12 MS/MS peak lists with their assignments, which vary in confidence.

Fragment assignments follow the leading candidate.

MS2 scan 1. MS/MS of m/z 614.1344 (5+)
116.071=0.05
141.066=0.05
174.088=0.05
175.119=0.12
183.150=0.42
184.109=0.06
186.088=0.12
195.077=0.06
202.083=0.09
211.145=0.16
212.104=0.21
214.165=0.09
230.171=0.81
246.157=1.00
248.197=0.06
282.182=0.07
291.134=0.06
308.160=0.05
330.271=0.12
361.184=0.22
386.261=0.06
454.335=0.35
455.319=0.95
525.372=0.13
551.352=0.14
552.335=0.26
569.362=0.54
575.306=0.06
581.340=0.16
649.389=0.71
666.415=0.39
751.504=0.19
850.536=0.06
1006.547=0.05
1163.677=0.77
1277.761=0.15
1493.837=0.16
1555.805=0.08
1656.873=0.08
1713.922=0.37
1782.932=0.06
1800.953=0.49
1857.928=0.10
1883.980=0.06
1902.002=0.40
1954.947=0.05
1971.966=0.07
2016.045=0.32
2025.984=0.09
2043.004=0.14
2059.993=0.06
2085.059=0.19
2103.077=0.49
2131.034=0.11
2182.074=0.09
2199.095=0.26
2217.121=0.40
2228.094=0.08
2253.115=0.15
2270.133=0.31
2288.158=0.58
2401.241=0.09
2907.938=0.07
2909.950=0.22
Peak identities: 175.119: y1 +R, 246.157: y2 +A, 361.184: y3 +D, 1277.761: y7, 1493.837: y9 +SE, 1713.922: y11 +GY, 1800.953: y12 +S, 1902.002: y13 +T, 2016.045: y14 +N, 2103.077: y15 +S, 2217.121: y16 +N, 2288.158: y17 +A, 2401.241: y18 +L, 455.319: b2 +[TMT6plex]-KP, 569.362: b3 +N, 666.415: b4 +P, 850.536: b6 +LA, 1782.932: y12-H2O, 1883.980: y13-H2O, 2085.059: y15-H2O, 2199.095: y16-H2O, 2270.133: y17-H2O, 551.352: b3-H2O, 552.335: b3-NH3, 649.389: b4-NH3, 1555.805: b13-H2O, 330.271: a1, 174.088: internal NS-CO, 183.150: internal PL-CO, 184.109: internal PN-CO, 186.088: internal AN, 202.083: internal NS, 211.145: internal PL, 212.104: internal PN, 282.182: internal PLA, 230.171: whole tag
Best candidate: [TMT6plex]-KPNPLANSNTSGYSESK[TMT6plex]K[TMT6plex]DDAR
ID confidence: probable
Alternatives: K[TMT6plex]PNPLANSNTSGYSESK[TMT6plex]K[TMT6plex]DDAR [unlikely]
The fragments leave the site open.
Calculated mass: 3065.6350 Da
Matched intensity: 76%
Precursor neutral mass: 3065.636 Da

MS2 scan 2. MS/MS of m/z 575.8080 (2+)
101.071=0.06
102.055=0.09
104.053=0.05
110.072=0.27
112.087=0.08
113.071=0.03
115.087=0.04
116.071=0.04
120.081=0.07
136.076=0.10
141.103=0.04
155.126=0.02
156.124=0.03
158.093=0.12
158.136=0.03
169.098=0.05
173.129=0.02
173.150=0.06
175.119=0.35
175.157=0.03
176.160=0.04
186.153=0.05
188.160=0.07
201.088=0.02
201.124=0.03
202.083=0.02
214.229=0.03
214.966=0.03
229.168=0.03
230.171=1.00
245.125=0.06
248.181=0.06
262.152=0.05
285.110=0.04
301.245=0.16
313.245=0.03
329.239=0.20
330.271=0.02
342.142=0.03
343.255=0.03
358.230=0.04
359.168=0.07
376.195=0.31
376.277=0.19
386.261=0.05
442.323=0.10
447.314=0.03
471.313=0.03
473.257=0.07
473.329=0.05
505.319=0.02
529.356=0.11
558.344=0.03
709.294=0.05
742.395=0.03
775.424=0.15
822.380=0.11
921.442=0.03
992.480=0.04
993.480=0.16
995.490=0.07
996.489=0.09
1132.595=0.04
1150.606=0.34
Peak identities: 175.119: y1 +R, 262.152: y2 +S, 376.195: y3 +N, 709.294: y6 +SMD, 822.380: y7 +L, 329.239: b1 +[TMT6plex]-V, 442.323: b2 +L, 529.356: b3 +S, 775.424: b5 +MD, 158.093: y1-NH3, 245.125: y2-NH3, 359.168: y3-NH3, 301.245: a1, 1150.606: precursor, 104.053: imm(M), 112.087: imm(R-NH3), 230.171: whole tag
Best candidate: [TMT6plex]-VLSMDNSR
ID confidence: confident
Calculated mass: 1149.6015 Da
Matched intensity: 57%
Precursor neutral mass: 1149.601 Da

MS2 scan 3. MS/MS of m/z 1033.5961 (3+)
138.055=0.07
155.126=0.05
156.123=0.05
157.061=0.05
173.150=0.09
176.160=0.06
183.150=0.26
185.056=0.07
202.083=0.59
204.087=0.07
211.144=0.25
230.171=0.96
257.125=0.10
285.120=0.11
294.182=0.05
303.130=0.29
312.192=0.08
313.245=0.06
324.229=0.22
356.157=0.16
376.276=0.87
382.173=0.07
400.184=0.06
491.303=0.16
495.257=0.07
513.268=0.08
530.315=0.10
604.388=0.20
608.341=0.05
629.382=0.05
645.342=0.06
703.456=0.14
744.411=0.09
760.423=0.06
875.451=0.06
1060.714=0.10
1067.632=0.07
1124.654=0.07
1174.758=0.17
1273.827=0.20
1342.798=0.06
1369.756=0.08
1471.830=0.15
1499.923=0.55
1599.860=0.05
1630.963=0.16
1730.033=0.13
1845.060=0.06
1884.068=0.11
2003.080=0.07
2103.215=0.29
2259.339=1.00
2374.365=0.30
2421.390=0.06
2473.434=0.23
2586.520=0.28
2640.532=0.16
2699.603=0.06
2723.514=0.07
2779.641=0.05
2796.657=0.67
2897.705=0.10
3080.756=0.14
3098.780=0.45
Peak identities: 376.276: y1 +K[TMT6plex], 491.303: y2 +D, 604.388: y3 +L, 703.456: y4 +V, 1060.714: y5 +K[TMT6plex], 1174.758: y6 +N, 1273.827: y7 +V, 1499.923: y9 +PE, 1630.963: y10 +M, 1730.033: y11 +V, 1845.060: y12 +D, 2259.339: y14 +GK[TMT6plex], 2374.365: y15 +D, 2473.434: y16 +V, 2586.520: y17 +L, 2699.603: y18 +I, 2796.657: y19 +P, 2897.705: y20 +T, 202.083: b2 +SN, 303.130: b3 +T, 400.184: b4 +P, 513.268: b5 +I, 1369.756: b11, 1599.860: b13 +VM, 2723.514: b21, 294.182: y3-NH3(2+), 2779.641: y19-NH3, 185.056: b2-NH3, 285.120: b3-H2O, 382.173: b4-H2O, 495.257: b5-H2O, 608.341: b6-H2O, 3098.780: precursor, 183.150: internal PI-CO, 211.144: internal PI, 312.192: internal TPI, 324.229: internal PIL, 530.315: internal DGK[TMT6plex], 629.382: internal VDGK[TMT6plex], 645.342: internal DGK[TMT6plex]D, 230.171: whole tag
Best candidate: SNTPILVDGK[TMT6plex]DVMPEVNK[TMT6plex]VLDK[TMT6plex]
ID confidence: confident
Calculated mass: 3097.7666 Da
Matched intensity: 81%
Precursor neutral mass: 3097.766 Da

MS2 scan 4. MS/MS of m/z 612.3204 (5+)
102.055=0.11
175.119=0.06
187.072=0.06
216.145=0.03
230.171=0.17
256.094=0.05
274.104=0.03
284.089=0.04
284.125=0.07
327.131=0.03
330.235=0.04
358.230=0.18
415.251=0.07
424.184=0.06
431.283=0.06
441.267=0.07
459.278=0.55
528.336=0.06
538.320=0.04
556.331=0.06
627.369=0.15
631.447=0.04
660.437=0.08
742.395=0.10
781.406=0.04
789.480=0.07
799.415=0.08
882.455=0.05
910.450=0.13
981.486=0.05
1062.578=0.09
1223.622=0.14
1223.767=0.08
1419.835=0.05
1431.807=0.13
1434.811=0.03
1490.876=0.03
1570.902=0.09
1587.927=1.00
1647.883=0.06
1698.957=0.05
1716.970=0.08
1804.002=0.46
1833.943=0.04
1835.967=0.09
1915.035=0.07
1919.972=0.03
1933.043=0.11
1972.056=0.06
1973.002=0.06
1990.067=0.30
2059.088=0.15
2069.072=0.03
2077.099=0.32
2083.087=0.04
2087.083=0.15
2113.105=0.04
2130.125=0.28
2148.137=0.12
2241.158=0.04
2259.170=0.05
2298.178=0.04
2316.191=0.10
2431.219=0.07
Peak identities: 175.119: y1 +R, 660.437: y4 +AK[TMT6plex]G, 789.480: y5 +E, 1062.578: y8 +GSE, 1419.835: y9 +K[TMT6plex], 1490.876: y10 +A, 1587.927: y11 +P, 1716.970: y12 +E, 1804.002: y13 +S, 1933.043: y14 +E, 1990.067: y15 +G, 2077.099: y16 +S, 2148.137: y17 +A, 2259.170: y18 +E[Dehydrated], 2316.191: y19 +G, 2431.219: y20 +D, 358.230: b1 +[TMT6plex]-Q, 459.278: b2 +T, 556.331: b3 +P, 627.369: b4 +A, 742.395: b5 +D, 799.415: b6 +G, 910.450: b7 +E[Dehydrated], 981.486: b8 +A, 1570.902: y11-NH3, 1698.957: y12-H2O, 1915.035: y14-H2O, 1972.056: y15-H2O, 2059.088: y16-H2O, 2130.125: y17-H2O, 2241.158: y18-H2O, 2298.178: y19-H2O, 441.267: b2-H2O, 538.320: b3-H2O, 781.406: b6-H2O, 330.235: a1, 431.283: a2, 528.336: a3, 882.455: a7, 187.072: internal AD, 256.094: internal SGE-H2O, 274.104: internal SGE, 284.089: internal DGE[Dehydrated], 284.125: internal PAD, 327.131: internal GE[Dehydrated]AS, 102.055: imm(E), 230.171: whole tag
Best candidate: [TMT6plex]-QTPADGE[Dehydrated]ASGESEPAK[TMT6plex]GSEEAK[TMT6plex]GR
ID confidence: probable
Calculated mass: 3056.5619 Da
Matched intensity: 84%
Precursor neutral mass: 3056.566 Da

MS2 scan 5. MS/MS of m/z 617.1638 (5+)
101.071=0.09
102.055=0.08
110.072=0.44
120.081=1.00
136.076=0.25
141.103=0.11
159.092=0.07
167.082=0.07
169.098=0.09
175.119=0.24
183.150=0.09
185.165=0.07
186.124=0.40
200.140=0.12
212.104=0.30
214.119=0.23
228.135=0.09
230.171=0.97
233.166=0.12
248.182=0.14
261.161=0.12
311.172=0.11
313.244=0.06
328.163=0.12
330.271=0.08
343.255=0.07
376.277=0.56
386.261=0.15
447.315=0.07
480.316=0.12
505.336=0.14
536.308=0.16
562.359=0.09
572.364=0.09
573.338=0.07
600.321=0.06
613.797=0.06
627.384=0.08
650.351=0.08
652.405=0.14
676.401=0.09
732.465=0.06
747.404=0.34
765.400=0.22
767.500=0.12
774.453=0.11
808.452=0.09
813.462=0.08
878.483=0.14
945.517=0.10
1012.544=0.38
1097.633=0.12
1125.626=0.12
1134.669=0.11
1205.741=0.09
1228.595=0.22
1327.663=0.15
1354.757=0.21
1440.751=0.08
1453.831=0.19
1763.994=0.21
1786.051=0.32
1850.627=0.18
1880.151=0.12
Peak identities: 376.277: y1 +K[TMT6plex], 536.308: y2 +C[Carbamidomethyl], 650.351: y3 +N, 747.404: y4 +P, 1354.757: y7 +K[TMT6plex]YS, 1453.831: y8 +V, 1763.994: y11 +PNV, 214.119: b2 +NV, 328.163: b3 +N, 186.124: a2, 311.172: internal PNV, 652.405: internal FK[TMT6plex]F, 732.465: internal NIFK[TMT6plex], 767.500: internal PNVVK[TMT6plex], 120.081: imm(F), 136.076: imm(Y), 230.171: whole tag
Best candidate: NVNIFK[TMT6plex]FIIPNVVK[TMT6plex]YSPNC[Carbamidomethyl]K[TMT6plex]
ID confidence: confident
Calculated mass: 3080.7818 Da
Matched intensity: 46%
Precursor neutral mass: 3080.783 Da

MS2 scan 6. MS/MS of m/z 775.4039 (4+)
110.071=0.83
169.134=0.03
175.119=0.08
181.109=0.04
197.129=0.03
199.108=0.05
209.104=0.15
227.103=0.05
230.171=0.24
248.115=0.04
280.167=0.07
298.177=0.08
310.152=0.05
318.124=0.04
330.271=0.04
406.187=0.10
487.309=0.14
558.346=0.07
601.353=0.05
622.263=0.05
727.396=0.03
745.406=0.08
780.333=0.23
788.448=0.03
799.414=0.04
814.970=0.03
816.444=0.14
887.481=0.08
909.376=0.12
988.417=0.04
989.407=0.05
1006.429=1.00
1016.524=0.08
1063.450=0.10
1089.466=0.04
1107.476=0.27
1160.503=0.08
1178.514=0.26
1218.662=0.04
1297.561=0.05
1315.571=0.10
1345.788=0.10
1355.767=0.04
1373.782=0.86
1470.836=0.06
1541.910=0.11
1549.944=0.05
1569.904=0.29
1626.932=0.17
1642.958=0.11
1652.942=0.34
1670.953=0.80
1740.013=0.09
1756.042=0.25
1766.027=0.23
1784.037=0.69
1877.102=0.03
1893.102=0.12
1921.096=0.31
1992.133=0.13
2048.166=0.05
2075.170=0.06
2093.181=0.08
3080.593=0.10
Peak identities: 175.119: y1 +R, 406.187: y3 +AC[Carbamidomethyl], 622.263: y5 +SE, 780.333: y7 +GT, 909.376: y8 +E, 1006.429: y9 +P, 1107.476: y10 +T, 1178.514: y11 +A, 1315.571: y12 +H, 487.309: b2 +K[TMT6plex]E, 601.353: b3 +N, 745.406: b5 +SG, 816.444: b6 +A, 887.481: b7 +A, 1016.524: b8 +E, 1373.782: b9 +K[TMT6plex], 1470.836: b10 +P, 1569.904: b11 +V, 1670.953: b12 +T, 1784.037: b13 +I, 1921.096: b14 +H, 1992.133: b15 +A, 2093.181: b16 +T, 318.124: y2-NH3, 988.417: y9-H2O, 989.407: y9-NH3, 1089.466: y10-H2O, 1160.503: y11-H2O, 1297.561: y12-H2O, 727.396: b5-H2O, 799.414: b6-NH3, 1355.767: b9-H2O, 1652.942: b12-H2O, 1766.027: b13-H2O, 2075.170: b16-H2O, 330.271: a1, 788.448: a6, 1345.788: a9, 1541.910: a11, 1642.958: a12, 1756.042: a13, 1893.102: a14, 169.134: internal PV-CO, 181.109: internal HA-CO, 197.129: internal PV, 199.108: internal TP, 209.104: internal HA, 227.103: internal PE, 280.167: internal PVT-H2O, 298.177: internal PVT, 310.152: internal HAT, 558.346: internal AEK[TMT6plex], 110.071: imm(H), 230.171: whole tag
Best candidate: K[TMT6plex]ENSGAAEK[TMT6plex]PVTIHATPEGTSEAC[Carbamidomethyl]R
ID confidence: likely
Alternatives: [TMT6plex]-KENSGAAEK[TMT6plex]PVTIHATPEGTSEAC[Carbamidomethyl]R [unlikely]
The fragments leave the site open.
Precursor neutral mass: 3097.586 Da

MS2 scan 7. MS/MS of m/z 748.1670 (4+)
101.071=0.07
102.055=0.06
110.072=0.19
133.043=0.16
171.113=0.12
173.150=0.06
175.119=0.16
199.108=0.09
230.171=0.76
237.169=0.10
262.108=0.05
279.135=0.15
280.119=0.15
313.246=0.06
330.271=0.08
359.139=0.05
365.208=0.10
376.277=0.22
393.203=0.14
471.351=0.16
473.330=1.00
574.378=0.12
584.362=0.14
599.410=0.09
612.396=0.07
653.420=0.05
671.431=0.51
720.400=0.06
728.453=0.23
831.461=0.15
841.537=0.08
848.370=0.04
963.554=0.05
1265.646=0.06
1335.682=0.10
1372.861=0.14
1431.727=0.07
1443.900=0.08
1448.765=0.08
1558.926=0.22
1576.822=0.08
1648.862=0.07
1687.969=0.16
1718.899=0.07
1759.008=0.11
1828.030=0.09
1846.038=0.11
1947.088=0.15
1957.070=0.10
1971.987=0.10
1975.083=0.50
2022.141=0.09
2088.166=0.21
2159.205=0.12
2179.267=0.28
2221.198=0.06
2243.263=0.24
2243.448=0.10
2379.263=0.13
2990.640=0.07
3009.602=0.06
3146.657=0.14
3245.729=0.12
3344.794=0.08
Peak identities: 376.277: y1 +K[TMT6plex], 473.330: y2 +P, 237.169: y2(2+), 574.378: y3 +T, 671.431: y4 +P, 831.461: y5 +C[Carbamidomethyl], 1431.727: y11, 471.351: b2 +K[TMT6plex]L, 599.410: b3 +Q, 728.453: b4 +E, 841.537: b5 +L, 1372.861: b8 +SSK[TMT6plex], 1443.900: b9 +A, 1558.926: b10 +D, 1687.969: b11 +E, 1759.008: b12 +A, 1846.038: b13 +S, 1975.083: b14 +E, 2088.166: b15 +L, 2159.205: b16 +A, 720.400: b16(3+), 653.420: y4-H2O, 1828.030: b13-H2O, 1957.070: b14-H2O, 330.271: a1, 1947.088: a14, 171.113: internal PT-CO, 199.108: internal PT, 359.139: internal C[Carbamidomethyl]PT, 101.071: imm(Q), 102.055: imm(E), 133.043: imm(C(cam)), 230.171: whole tag
Best candidate: K[TMT6plex]LQELSSK[TMT6plex]ADEASELAC[Carbamidomethyl]PTPK[TMT6plex]
ID confidence: confident
Calculated mass: 2988.6410 Da
Matched intensity: 65%
Precursor neutral mass: 2988.639 Da

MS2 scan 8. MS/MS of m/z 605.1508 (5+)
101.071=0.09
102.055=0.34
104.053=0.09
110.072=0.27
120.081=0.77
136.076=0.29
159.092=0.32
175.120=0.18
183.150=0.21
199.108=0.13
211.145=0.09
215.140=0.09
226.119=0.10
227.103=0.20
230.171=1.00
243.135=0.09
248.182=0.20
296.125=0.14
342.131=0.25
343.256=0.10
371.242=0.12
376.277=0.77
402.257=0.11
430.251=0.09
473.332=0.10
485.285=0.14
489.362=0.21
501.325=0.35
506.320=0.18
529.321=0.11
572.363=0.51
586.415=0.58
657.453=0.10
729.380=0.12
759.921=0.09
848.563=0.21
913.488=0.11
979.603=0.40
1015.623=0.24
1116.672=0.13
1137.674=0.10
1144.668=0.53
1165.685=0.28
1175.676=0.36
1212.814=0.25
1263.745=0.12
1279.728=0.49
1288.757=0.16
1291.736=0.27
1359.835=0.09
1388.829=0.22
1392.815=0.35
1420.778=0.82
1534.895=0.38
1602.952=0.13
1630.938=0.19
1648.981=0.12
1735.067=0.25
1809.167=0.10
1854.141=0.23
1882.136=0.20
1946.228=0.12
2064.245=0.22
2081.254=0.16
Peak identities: 376.277: y1 +K[TMT6plex], 489.362: y2 +L, 586.415: y3 +P, 657.453: y4 +A, 1175.676: b6, 1288.757: b7 +L, 1534.895: b9 +VF, 102.055: a1, 120.081: imm(F), 159.092: imm(W), 230.171: whole tag
Best candidate: ESK[TMT6plex]K[TMT6plex]EDLVFIFWAPESAPLK[TMT6plex]
ID confidence: probable
Calculated mass: 3020.7195 Da
Matched intensity: 32%
Precursor neutral mass: 3020.718 Da

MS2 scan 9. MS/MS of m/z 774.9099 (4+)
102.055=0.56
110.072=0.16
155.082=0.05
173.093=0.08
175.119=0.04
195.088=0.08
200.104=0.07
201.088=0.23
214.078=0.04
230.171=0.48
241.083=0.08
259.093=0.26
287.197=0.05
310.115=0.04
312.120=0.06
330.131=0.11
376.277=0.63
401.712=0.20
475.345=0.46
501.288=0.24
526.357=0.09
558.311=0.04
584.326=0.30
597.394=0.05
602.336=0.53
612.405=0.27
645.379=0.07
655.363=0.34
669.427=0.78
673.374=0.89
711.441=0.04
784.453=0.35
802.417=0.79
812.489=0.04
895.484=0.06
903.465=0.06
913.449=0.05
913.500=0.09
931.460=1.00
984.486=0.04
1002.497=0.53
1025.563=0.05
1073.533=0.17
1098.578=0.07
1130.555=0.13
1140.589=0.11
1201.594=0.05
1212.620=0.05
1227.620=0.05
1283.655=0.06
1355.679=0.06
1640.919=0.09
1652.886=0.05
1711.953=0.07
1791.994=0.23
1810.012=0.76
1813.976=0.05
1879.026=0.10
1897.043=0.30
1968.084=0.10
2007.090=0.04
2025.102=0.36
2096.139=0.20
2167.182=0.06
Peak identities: 376.277: y1 +K[TMT6plex], 475.345: y2 +V, 612.405: y3 +H, 669.427: y4 +G, 784.453: y5 +N[Deamidated], 913.500: y6 +E, 1098.578: y8 +GQ, 1212.620: y9 +N, 1283.655: y10 +A, 1640.919: y11 +K[TMT6plex], 1711.953: y12 +A, 501.288: b3 +[TMT6plex]-GDV, 602.336: b4 +T, 673.374: b5 +A, 802.417: b6 +E, 931.460: b7 +E, 1002.497: b8 +A, 1073.533: b9 +A, 1130.555: b10 +G, 1201.594: b11 +A, 1813.976: b15, 895.484: y6-H2O, 1791.994: y13-NH3, 1879.026: y14-NH3, 584.326: b4-H2O, 655.363: b5-H2O, 913.449: b7-H2O, 984.486: b8-H2O, 645.379: a5, 903.465: a7, 155.082: internal TA-H2O, 173.093: internal TA, 195.088: internal GH, 200.104: internal AAG, 201.088: internal AE, 241.083: internal EE-H2O, 259.093: internal EE, 310.115: internal N[Deamidated]GH, 312.120: internal AEE-H2O, 330.131: internal AEE, 526.357: internal PAK[TMT6plex], 597.394: internal PAK[TMT6plex]A, 711.441: internal PAK[TMT6plex]AN, 102.055: imm(E), 110.072: imm(H), 230.171: whole tag
Best candidate: [TMT6plex]-GDVTAEEAAGASPAK[TMT6plex]ANGQEN[Deamidated]GHVK[TMT6plex]
ID confidence: confident
Calculated mass: 3095.6092 Da
Matched intensity: 81%
Precursor neutral mass: 3095.610 Da

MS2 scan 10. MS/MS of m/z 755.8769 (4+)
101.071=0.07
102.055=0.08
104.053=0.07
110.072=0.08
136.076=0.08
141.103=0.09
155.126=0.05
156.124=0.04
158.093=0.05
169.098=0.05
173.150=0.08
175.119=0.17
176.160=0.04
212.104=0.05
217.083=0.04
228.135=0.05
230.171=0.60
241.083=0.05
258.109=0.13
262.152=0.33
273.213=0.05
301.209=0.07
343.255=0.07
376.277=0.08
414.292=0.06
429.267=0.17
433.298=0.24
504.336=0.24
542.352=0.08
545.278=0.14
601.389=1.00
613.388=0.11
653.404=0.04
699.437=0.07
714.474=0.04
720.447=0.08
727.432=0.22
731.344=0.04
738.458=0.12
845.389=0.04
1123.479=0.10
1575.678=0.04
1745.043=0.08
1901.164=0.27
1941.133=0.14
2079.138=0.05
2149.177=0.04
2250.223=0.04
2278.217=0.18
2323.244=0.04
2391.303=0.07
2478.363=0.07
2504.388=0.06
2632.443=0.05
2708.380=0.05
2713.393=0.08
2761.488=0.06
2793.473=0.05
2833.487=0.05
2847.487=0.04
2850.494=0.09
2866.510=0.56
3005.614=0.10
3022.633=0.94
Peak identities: 376.277: y1 +K[TMT6plex], 433.298: y2 +G, 504.336: y3 +A, 601.389: y4 +P, 714.474: y5 +I, 212.104: b3 +GGP, 101.071: imm(Q), 102.055: imm(E), 104.053: imm(M), 110.072: imm(H), 230.171: whole tag
Best candidate: GGPPGQFHDNANGGQNGTVQEIMIPAGK[TMT6plex]
ID confidence: possible
Precursor neutral mass: 3019.478 Da

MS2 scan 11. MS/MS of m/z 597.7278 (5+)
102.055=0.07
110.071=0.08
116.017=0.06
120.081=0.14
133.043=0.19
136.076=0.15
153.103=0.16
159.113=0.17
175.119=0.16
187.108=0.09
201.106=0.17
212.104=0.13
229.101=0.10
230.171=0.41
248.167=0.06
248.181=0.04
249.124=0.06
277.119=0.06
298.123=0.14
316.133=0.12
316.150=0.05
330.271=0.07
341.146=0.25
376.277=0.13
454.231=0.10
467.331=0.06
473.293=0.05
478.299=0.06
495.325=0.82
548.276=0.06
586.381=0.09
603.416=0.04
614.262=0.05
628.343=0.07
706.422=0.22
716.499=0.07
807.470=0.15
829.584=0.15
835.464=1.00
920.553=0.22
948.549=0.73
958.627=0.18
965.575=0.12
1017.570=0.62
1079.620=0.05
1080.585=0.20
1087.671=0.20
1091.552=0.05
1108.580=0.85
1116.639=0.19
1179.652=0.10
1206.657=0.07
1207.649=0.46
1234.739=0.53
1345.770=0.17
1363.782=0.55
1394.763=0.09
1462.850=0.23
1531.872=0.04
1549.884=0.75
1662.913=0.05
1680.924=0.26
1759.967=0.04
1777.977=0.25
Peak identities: 175.119: y1 +R, 603.416: y3 +K[TMT6plex]A, 716.499: y4 +L, 829.584: y5 +L, 958.627: y6 +E, 1087.671: y7 +E, 1234.739: y8 +F, 1363.782: y9 +E, 1462.850: y10 +V, 1549.884: y11 +S, 1680.924: y12 +M, 1777.977: y13 +P, 495.325: b2 +K[TMT6plex]H, 248.167: b2(2+), 706.422: b4 +PN, 835.464: b5 +E, 948.549: b6 +I, 1108.580: b7 +C[Carbamidomethyl], 1207.649: b8 +V, 1345.770: y9-H2O, 1531.872: y11-H2O, 1662.913: y12-H2O, 1759.967: y13-H2O, 478.299: b2-NH3, 1091.552: b7-NH3, 330.271: a1, 467.331: a2, 807.470: a5, 920.553: a6, 1080.585: a7, 1179.652: a8, 159.113: internal SV-CO, 187.108: internal SV, 201.106: internal PM-CO, 212.104: internal PN, 229.101: internal PM, 249.124: internal EF-CO, 277.119: internal EF, 298.123: internal PMS-H2O, 316.133: internal PMS, 316.150: internal SVE, 341.146: internal PNE, 454.231: internal PNEI, 614.262: internal PNEIC[Carbamidomethyl], 102.055: imm(E), 110.071: imm(H), 120.081: imm(F), 133.043: imm(C(cam)), 230.171: whole tag
Best candidate: K[TMT6plex]HPNEIC[Carbamidomethyl]VPMSVEFEELLK[TMT6plex]AR
ID confidence: probable
Alternatives: [TMT6plex]-KHPNEIC[Carbamidomethyl]VPMSVEFEELLK[TMT6plex]AR [unlikely]
The fragments leave the site open.
Calculated mass: 2983.6029 Da
Matched intensity: 85%
Precursor neutral mass: 2983.603 Da

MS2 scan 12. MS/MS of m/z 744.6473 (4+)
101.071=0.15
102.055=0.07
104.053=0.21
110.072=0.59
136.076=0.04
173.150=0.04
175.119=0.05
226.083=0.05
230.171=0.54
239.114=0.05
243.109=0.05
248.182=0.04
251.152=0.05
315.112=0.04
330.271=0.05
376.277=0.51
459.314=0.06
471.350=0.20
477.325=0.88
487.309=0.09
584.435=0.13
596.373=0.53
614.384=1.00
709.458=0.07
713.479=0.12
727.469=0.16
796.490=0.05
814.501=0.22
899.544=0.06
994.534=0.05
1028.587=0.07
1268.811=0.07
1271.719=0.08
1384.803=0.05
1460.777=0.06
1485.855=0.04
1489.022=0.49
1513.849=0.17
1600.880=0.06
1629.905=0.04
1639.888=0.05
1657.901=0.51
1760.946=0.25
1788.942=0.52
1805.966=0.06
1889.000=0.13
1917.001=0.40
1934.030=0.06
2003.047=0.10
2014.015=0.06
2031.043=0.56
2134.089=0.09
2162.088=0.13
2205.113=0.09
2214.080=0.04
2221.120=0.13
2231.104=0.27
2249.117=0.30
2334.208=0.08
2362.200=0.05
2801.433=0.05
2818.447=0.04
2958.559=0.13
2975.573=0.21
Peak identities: 376.277: y1 +K[TMT6plex], 477.325: y2 +T, 614.384: y3 +H, 727.469: y4 +I, 814.501: y5 +S, 471.350: b2 +K[TMT6plex]L, 584.435: b3 +L, 713.479: b4 +E, 899.544: b6 +GE, 1028.587: b7 +E, 1271.719: b9 +SR, 1384.803: b10 +L, 1513.849: b11 +E, 1600.880: b12 +S, 1657.901: b13 +G, 1788.942: b14 +M, 1917.001: b15 +Q, 2031.043: b16 +N, 2162.088: b17 +M, 2249.117: b18 +S, 2362.200: b19 +I, 459.314: y2-H2O, 596.373: y3-H2O, 709.458: y4-H2O, 796.490: y5-H2O, 1639.888: b13-H2O, 2014.015: b16-NH3, 2231.104: b18-H2O, 330.271: a1, 1485.855: a11, 1629.905: a13, 1760.946: a14, 1889.000: a15, 2003.047: a16, 2134.089: a17, 2221.120: a18, 2334.208: a19, 2975.573: precursor, 239.114: internal HT, 243.109: internal QN, 251.152: internal IH, 101.071: imm(Q), 102.055: imm(E), 104.053: imm(M), 110.072: imm(H), 230.171: whole tag
Best candidate: K[TMT6plex]LLEGEESRLESGMQNMSIHTK[TMT6plex]
ID confidence: probable
Calculated mass: 2974.5622 Da
Matched intensity: 87%
Precursor neutral mass: 2974.560 Da

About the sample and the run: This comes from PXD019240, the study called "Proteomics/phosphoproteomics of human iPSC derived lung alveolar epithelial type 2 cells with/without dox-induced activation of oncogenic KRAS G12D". The biological material was derived from Homo sapiens. Digest: trypsin. For these measurements the instrument was Q Exactive HF-X. Fragment peaks have been charge-reduced to 1+ wherever their charge could be determined.